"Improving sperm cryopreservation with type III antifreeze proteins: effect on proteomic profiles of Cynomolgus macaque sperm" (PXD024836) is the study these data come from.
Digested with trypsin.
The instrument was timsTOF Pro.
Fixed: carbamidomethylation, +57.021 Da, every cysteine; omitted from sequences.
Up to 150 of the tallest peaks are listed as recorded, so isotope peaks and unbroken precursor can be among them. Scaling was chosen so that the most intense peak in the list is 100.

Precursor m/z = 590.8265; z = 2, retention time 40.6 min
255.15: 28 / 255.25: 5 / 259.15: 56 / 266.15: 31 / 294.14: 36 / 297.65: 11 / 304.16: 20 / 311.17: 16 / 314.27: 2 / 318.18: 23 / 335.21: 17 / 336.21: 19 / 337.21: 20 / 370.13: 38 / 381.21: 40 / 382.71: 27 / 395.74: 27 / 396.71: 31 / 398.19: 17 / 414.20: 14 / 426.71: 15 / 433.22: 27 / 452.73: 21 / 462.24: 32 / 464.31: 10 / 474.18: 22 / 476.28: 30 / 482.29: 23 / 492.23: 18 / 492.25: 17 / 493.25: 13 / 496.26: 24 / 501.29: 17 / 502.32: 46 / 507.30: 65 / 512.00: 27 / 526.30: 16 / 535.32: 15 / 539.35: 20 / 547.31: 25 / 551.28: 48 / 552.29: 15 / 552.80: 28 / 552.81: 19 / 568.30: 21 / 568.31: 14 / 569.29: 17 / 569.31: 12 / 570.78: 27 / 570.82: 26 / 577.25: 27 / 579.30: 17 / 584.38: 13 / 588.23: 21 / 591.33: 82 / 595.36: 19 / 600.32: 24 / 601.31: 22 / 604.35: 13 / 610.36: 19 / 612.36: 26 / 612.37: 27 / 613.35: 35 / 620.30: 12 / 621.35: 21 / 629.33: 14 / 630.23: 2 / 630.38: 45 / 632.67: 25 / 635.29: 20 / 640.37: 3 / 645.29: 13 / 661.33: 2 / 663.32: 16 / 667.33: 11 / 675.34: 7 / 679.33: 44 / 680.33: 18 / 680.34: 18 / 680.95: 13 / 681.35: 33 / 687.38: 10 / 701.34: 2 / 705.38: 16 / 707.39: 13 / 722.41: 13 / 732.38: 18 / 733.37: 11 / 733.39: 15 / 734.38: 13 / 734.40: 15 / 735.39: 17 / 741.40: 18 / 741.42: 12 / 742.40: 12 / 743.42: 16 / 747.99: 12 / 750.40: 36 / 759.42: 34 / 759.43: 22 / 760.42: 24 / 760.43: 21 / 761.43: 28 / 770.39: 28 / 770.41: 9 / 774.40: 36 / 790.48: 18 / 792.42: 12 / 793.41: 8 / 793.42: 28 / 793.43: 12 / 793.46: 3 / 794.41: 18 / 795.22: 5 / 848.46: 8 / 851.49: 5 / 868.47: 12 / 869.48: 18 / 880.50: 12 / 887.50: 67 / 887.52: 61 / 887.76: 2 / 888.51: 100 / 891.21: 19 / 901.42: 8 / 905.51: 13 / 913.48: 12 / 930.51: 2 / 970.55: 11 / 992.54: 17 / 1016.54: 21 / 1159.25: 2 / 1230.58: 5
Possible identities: unidentified